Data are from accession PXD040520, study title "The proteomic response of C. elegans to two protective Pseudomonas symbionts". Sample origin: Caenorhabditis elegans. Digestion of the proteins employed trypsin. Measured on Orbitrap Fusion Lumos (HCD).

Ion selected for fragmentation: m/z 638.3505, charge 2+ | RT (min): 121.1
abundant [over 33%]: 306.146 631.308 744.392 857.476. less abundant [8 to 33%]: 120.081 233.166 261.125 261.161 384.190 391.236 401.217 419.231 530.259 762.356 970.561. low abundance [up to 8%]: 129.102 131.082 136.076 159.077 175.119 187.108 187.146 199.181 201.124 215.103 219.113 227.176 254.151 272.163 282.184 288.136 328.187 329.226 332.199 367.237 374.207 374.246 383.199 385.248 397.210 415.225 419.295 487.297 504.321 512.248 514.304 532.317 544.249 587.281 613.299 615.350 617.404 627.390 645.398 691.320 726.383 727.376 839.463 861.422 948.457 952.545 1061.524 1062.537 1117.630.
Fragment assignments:
m/z 175.119: y1 +R
m/z 401.217: y3 +PE
m/z 530.259: y4 +E
m/z 631.308: y5 +T
m/z 744.392: y6 +L
m/z 857.476: y7 +L
m/z 970.561: y8 +I
m/z 1117.630: y9 +F
m/z 159.077: b2 +SA
m/z 306.146: b3 +F
m/z 419.231: b4 +I
m/z 532.317: b5 +L
m/z 645.398: b6 +L
m/z 384.190: y3-NH3
m/z 512.248: y4-H2O
m/z 613.299: y5-H2O
m/z 726.383: y6-H2O
m/z 839.463: y7-H2O
m/z 952.545: y8-H2O
m/z 288.136: b3-H2O
m/z 514.304: b5-H2O
m/z 627.390: b6-H2O
m/z 131.082: a2
m/z 391.236: a4
m/z 504.321: a5
m/z 617.404: a6
m/z 199.181: IL-CO internal
m/z 219.113: AF internal
m/z 227.176: IL internal
m/z 233.166: FI-CO internal
m/z 261.161: FI internal
m/z 332.199: AFI internal
m/z 374.246: FIL internal
m/z 120.081: imm(F)
Candidate peptides: {"SAFILLTEPER": "secure"}
Modifications: none
Calculated monoisotopic mass: 1274.6871 Da
Cleavages seen: 8 of 10
Source protein: Dimethylglycine dehydrogenase, mitochondrial (CELE_Y37E3.17, A0A486WWC6)
Location: 566-576
Taxon: Caenorhabditis elegans
Precursor neutral mass: 1274.686 Da
Order taken from the database: S1-A2, P9-E10